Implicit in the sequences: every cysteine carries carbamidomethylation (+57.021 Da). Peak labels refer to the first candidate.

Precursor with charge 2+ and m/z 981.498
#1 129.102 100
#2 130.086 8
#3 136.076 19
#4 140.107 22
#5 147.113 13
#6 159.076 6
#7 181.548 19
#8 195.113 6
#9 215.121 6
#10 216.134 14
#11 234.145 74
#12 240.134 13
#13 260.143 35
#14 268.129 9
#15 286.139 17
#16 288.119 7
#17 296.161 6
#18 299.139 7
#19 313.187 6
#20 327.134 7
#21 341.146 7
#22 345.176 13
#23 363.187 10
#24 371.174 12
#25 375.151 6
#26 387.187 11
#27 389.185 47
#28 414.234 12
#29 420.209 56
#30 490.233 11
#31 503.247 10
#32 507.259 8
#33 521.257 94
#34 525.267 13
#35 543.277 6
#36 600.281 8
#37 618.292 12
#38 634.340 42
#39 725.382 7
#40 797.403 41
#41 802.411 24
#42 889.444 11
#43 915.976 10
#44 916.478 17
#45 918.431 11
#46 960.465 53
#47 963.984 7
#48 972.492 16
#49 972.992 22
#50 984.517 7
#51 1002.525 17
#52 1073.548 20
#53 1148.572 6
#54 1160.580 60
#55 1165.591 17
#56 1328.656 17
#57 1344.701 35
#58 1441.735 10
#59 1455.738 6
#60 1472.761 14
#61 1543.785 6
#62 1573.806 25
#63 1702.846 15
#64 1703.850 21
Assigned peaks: 129.102 is y1-H2O, 521.257 is y5, 234.145 is y2, 1160.580 is y10, 420.209 is y4, 960.465 is y8, 389.185 is b3, 634.340 is y6, 797.403 is y7, 260.143 is b2, 1344.701 is y11, 1573.806 is y13, 802.411 is b6, 972.992 is precursor-NH3++, 1703.850 is y14 iso1, 1073.548 is y9, 136.076 is Y immonium, 1165.591 is b9, 1328.656 is b10, 1002.525 is b8, 916.478 is y15++ iso1, 972.492 is precursor-H2O++, 1702.846 is y14, 1472.761 is y12, 216.134 is y2-H2O, 345.176 is y3-H2O, 147.113 is y1, 414.234 is internal TQK(prop), 371.174 is b3-H2O, 618.292 is b5, 889.444 is b7, 490.233 is b4, 1441.735 is b11, 503.247 is y5-H2O, 363.187 is y3, 915.976 is y15++, 600.281 is b5-H2O, 130.086 is y1-NH3, 299.139 is internal YY-CO, 327.134 is internal YY, 984.517 is b8-H2O, 288.119 is internal TGE, 1455.738 is y12-NH3, 375.151 is internal TGES, 159.076 is internal TG, 313.187 is internal QK(prop), 1148.572 is b9-NH3, 543.277 is internal ETQK(prop)
Proposed sequence: MKETQK(prop)SIYYITGESK
Assignment confidence: 90%
Modifications: propionylation on K6; Elemental formula: C87H140N20O29S; Calculated monoisotopic mass: 1960.9816 Da; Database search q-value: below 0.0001; From protein: Heat shock protein HSP 90-beta (HSP90AB1, P08238); Residues: 476-491; Protein's organism: Homo sapiens; Neutral mass: 1960.981 Da

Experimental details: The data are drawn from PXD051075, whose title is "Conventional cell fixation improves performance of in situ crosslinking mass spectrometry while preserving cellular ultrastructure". The study's record names Escherichia coli and Homo sapiens. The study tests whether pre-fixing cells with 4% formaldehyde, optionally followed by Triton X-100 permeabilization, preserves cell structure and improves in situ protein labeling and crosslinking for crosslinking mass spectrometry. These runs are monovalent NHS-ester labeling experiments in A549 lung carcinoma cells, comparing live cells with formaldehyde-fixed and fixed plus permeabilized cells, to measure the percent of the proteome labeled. Digestion was done with trypsin. For these measurements the instrument was Orbitrap Eclipse and fragmentation was done by HCD.